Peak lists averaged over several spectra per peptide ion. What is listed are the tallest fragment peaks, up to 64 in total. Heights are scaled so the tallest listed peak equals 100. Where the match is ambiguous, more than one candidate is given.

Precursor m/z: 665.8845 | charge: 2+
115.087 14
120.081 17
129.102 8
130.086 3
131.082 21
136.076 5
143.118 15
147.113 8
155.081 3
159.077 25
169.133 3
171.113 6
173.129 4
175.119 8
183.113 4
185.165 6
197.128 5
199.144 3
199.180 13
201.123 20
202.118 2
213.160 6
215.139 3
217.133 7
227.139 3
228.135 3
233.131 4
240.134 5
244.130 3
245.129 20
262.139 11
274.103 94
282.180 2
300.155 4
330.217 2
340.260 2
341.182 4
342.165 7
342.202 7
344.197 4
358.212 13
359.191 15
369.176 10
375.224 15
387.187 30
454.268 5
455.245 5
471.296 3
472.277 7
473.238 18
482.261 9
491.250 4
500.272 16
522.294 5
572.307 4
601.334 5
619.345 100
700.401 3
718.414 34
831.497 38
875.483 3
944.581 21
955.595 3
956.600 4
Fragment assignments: y1 = 147.113; y2 = 262.139; y3 = 375.224; y4 = 522.294; y5 = 619.345; y6 = 718.414; y7 = 831.497; y8 = 944.581; b2 = 159.077; b3 = 274.103; b4 = 387.187; b5 = 500.272; y1-18 = 129.102; y1-17 = 130.086; y2-18 = 244.130; y5-18 = 601.334; y6-18 = 700.401; b4-18 = 369.176; b5-18 = 482.261; a2 = 131.082; a4 = 359.191; a5 = 472.277; int. VP-28 = 169.133; int. IV-28 = 185.165; int. VP = 197.128; int. IV = 213.160; int. PF-28 = 217.133; int. PF = 245.129; int. ADL = 300.155; int. LLI = 340.260; int. DLL = 342.202; int. VPF = 344.197; int. PFI = 358.212; int. PFID = 473.238; imm(F) = 120.081
Suggested sequence: SADLLIVPFIDK
Reliability: secure
Molecular formula: C63H103N13O18; Matched intensity: 79%; Bond coverage: 10 of 11; Protein: Universal stress protein D (uspD, P0AAB8); Protein positions: 131-142; Taxon: Escherichia coli; Residues the ladder does not order: S1-A2

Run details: Species sampled: Escherichia coli. Frag. method: HCD.